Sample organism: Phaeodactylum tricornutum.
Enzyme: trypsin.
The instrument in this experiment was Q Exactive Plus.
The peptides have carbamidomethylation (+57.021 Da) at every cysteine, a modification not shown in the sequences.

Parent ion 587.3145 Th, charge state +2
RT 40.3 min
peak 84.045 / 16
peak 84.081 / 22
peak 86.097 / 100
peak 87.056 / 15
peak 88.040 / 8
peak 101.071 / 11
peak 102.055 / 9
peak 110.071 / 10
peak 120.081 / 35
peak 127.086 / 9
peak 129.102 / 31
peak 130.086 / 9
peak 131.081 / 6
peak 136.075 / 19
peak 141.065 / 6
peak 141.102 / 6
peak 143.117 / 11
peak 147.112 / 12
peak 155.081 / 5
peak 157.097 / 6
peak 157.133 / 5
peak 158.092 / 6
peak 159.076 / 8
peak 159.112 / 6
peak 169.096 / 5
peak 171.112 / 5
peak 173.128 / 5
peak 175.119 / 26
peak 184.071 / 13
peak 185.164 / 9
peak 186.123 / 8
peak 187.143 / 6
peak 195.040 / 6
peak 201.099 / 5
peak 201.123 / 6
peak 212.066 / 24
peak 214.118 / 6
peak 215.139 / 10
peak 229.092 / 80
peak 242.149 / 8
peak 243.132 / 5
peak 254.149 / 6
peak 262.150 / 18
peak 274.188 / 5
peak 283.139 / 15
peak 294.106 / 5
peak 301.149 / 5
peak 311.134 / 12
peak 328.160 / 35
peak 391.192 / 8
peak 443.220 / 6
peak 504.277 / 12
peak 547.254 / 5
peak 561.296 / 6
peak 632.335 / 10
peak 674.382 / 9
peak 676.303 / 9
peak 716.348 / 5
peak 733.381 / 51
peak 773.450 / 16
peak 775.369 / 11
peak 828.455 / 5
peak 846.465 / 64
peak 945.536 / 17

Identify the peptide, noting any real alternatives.
NNVLTQLESR
Conf.: 0.99

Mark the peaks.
{"immonium E-H2O": 84.045, "immonium L/I": 86.097, "a1": 87.056, "immonium Q": 101.071, "immonium E": 102.055, "y1-NH3": 158.092, "y1": 175.119, "int. NV-CO": 186.123, "int. LT-CO": 187.143, "a2": 201.099, "b2-NH3": 212.066, "int. NV": 214.118, "int. LT": 215.139, "b2": 229.092, "int. QL": 242.149, "int. LE": 243.132, "y2": 262.150, "b3-NH3": 311.134, "b3": 328.160, "y3": 391.192, "y4": 504.277, "y5": 632.335, "y6-NH3": 716.348, "y6": 733.381, "y7-H2O": 828.455, "y7": 846.465, "y8": 945.536}

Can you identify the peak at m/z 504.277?
Peak at m/z 504.277, assigned y4: the last 4 residues (LESR), charge 1+.